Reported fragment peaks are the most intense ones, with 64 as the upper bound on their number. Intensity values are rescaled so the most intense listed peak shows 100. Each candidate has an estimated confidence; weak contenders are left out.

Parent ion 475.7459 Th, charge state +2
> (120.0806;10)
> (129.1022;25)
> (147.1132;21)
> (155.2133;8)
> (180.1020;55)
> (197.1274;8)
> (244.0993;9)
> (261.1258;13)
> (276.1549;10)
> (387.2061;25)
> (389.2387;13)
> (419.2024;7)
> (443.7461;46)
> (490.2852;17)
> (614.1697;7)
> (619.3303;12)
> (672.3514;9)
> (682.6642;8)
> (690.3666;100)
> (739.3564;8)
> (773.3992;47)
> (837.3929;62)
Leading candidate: IM(ox)AETLEK
How sure: 99%
Mods: oxidation on M2 | Molecular formula: C40H71N9O15S | Error: -1.9 ppm | Share of listed intensity explained: 80% | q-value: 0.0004 | Protein match: Glutamate decarboxylase (CPZ25_017700, A0A4P9CDW7) | Species: Eubacterium maltosivorans | Precursor neutral mass: 949.477 Da
Peaks accounted for: 129.1022 [y1-H2O] | 147.1132 [y1] | 197.1274 [b2-CH4SO] | 261.1258 [b2] | 276.1549 [y2] | 387.2061 [y7-CH4SO(2+)] | 389.2387 [y3] | 419.2024 [y7(2+)] | 443.7461 [precursor-CH4SO(2+)] | 490.2852 [y4] | 619.3303 [y5] | 672.3514 [y6-H2O] | 690.3666 [y6] | 773.3992 [y7-CH4SO] | 837.3929 [y7]

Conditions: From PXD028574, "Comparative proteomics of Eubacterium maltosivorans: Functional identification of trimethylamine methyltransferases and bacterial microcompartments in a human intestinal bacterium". Sample: Eubacterium maltosivorans. Sample conditions: material: cells; medium: basal medium with 2.5 g/L peptone and 2.5 g/L yeast extract; time: late exponential phase. Proteins were proteolysed with trypsin. Data were collected with HCD fragmentation on Orbitrap Exploris 480.